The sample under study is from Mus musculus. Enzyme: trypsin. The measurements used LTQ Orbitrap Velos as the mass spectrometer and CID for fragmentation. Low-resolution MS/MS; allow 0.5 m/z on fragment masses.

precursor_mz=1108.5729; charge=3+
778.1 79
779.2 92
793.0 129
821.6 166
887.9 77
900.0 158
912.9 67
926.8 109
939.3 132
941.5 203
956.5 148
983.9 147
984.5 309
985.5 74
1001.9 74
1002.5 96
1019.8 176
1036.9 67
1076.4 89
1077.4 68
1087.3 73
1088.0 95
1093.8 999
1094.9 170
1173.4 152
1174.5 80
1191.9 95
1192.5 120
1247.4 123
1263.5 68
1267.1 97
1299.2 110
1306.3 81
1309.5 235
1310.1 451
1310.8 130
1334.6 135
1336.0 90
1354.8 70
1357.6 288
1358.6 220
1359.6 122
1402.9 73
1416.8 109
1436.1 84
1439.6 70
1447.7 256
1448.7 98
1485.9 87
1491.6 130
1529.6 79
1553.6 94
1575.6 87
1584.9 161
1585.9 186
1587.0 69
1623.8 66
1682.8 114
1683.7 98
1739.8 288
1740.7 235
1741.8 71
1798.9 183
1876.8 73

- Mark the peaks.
  793.0 -> b11²⁺ | 821.6 -> b12²⁺ | 926.8 -> b14²⁺ | 939.3 -> y16²⁺ | 941.5 -> b5 | 983.9 -> b15²⁺ | 1019.8 -> b16²⁺ | 1076.4 -> b17²⁺ | 1173.4 -> y9 | 1174.5 -> y9 M+1 | 1192.5 -> y21²⁺ | 1247.4 -> b20²⁺ | 1267.1 -> b21-NH3²⁺ or b21-H2O²⁺ | 1306.3 -> y22²⁺ | 1334.6 -> b9 | 1357.6 -> y11 | 1358.6 -> y11 M+1 | 1447.7 -> b10 | 1448.7 -> b10 M+1 | 1491.6 -> y25²⁺ | 1575.6 -> b25²⁺ | 1623.8 -> b12-H2O | 1682.8 -> y14 | 1683.7 -> y14 M+1 | 1739.8 -> y15 | 1740.7 -> y15 M+1 | 1876.8 -> y16

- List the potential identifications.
  (tmt)-LLEQC(nem)PPAQLHGPLDALTQLGNC(nem)AWR
Confidence in the match: confident

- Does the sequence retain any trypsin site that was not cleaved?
  Missed sites: 0.

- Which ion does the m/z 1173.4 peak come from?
  The signal at m/z 1173.4 is annotated y9: the last 9 residues (TQLGNCAWR), charge 1+.

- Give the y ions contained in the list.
  y9, y11, y14, y15, y16, y21, y22 and y25.